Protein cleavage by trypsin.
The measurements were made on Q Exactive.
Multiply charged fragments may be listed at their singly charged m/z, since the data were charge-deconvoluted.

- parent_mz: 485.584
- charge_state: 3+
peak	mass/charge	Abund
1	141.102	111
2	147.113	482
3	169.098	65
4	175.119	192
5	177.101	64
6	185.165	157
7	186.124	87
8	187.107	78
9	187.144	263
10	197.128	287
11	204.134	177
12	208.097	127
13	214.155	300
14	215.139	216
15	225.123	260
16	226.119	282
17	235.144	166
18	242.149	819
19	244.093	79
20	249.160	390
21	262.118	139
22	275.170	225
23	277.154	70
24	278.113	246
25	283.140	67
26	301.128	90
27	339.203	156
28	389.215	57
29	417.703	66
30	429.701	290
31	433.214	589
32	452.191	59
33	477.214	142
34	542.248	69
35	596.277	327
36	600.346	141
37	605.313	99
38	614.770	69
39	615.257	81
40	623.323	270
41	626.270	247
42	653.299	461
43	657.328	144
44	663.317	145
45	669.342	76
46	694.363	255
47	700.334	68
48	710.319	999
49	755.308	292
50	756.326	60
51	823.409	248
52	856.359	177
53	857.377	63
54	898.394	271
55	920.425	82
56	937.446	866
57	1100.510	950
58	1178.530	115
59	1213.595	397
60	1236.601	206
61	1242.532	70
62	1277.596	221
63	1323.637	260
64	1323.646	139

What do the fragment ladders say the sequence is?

Precursor neutral mass is 1453.730 Da (m/z 485.584, charge state 3+).

y ladder from the C-terminus, baseline water + proton = 19.018:
y1 147.113: +128.095 = K
y2 204.134: +57.021 = G
y3 275.170: +71.036 = A
y4 389.215: +114.045 = N
y6 623.323: +234.108 = possibly A + Y, or F + S, or H + P (order not shown)
y7 694.363: +71.040 = A
y8 823.409: +129.046 = E
y9 937.446: +114.037 = N
y10 1100.510: +163.064 = Y
y11 1213.595: +113.085 = L/I
Interval from the last y ion to the full peptide (MH+): 241.14 = possibly L/I + Q (order not shown)

The steps fix [gap 241.14]LYNEA[gap 234.108]NAGK, where a mass stands for residues that they leave open. Read L as L or I.

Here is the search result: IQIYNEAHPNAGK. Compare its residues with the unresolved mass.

IQ weighs 241.143, for the gap of 241.14.
HP weighs 234.112, for the gap of 234.108.
Its calculated mass is 1453.731 Da, and the precursor gives 1453.730.

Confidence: confident
Matched peaks: {"y1": 147.113, "y2-H2O": 186.124, "y2-NH3": 187.107, "y2": 204.134, "a2": 214.155, "b2-NH3": 225.123, "b2": 242.149, "y3": 275.170, "internal PNA": 283.140, "y4": 389.215, "internal NEAH": 452.191, "y10-NH3++": 542.248, "y6": 623.323, "y7": 694.363, "y8": 823.409, "y9-NH3": 920.425, "y9": 937.446, "y10": 1100.510, "y11": 1213.595, "y12-H2O": 1323.646}